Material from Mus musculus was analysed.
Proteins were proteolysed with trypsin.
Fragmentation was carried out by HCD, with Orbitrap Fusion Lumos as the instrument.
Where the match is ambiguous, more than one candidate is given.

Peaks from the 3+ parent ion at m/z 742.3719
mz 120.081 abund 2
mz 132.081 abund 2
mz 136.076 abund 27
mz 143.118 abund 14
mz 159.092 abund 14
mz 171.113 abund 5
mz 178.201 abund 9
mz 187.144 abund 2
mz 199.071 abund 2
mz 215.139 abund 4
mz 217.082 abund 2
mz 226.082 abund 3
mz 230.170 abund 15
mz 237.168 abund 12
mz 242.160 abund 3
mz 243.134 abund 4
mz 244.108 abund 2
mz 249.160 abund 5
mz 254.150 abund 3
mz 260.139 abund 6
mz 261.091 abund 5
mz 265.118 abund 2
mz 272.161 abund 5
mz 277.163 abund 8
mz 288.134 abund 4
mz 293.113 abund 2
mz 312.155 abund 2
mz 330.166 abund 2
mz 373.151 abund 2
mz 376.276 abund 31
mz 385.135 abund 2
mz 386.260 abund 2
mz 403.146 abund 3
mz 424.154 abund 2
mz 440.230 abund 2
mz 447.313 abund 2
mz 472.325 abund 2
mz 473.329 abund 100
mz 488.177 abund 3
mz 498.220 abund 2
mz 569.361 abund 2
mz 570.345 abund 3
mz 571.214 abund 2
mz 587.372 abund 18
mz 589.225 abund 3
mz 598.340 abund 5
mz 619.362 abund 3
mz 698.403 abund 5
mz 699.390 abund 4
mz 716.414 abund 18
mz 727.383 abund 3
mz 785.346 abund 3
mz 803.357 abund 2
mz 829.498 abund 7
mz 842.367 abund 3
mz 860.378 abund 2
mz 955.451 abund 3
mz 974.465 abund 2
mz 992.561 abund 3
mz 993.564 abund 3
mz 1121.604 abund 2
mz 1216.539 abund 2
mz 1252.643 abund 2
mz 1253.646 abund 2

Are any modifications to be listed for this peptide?
Yes (a TMT 6/10/11-plex tag on K17).

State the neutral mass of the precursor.
2224.094 Da, found by subtracting 1.00728 from the m/z and multiplying the difference by 3.

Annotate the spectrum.
136.076 -> immonium Y | 143.118 -> a2 | 159.092 -> immonium W | 171.113 -> b2 | 187.144 -> internal IT-28 | 199.071 -> internal DT-18 | 215.139 -> internal IT | 217.082 -> internal DT | 230.170 -> whole tag | 237.168 -> y2^2 | 243.134 -> internal LE | 244.108 -> internal WG | 254.150 -> b3-18 | 260.139 -> internal TW-28 | 261.091 -> internal ME | 265.118 -> internal EY-28 | 272.161 -> b3 | 288.134 -> internal TW | 293.113 -> internal EY | 312.155 -> internal DTL-18 | 330.166 -> internal DTL | 373.151 -> internal WGE | 376.276 -> y1 | 403.146 -> internal GEDT | 424.154 -> internal MEY | 440.230 -> b4-18 | 473.329 -> y2 | 488.177 -> internal WGED | 569.361 -> y3-18 | 570.345 -> y3-17 | 587.372 -> y3 | 698.403 -> y4-18 | 699.390 -> y4-17 | 716.414 -> y4 | 829.498 -> y5 | 842.367 -> b8-18 | 860.378 -> b8 | 955.451 -> b9-18 | 992.561 -> y6 | 993.564 -> y6+i | 1121.604 -> y7 | 1252.643 -> y8 | 1253.646 -> y8+i

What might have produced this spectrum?
1. GITWGEDTLMEYLENPK(tmt)	99%

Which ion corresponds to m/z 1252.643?
You are looking at y8 at m/z 1252.643, which corresponds to the last 8 residues (MEYLENPK), charge 1+.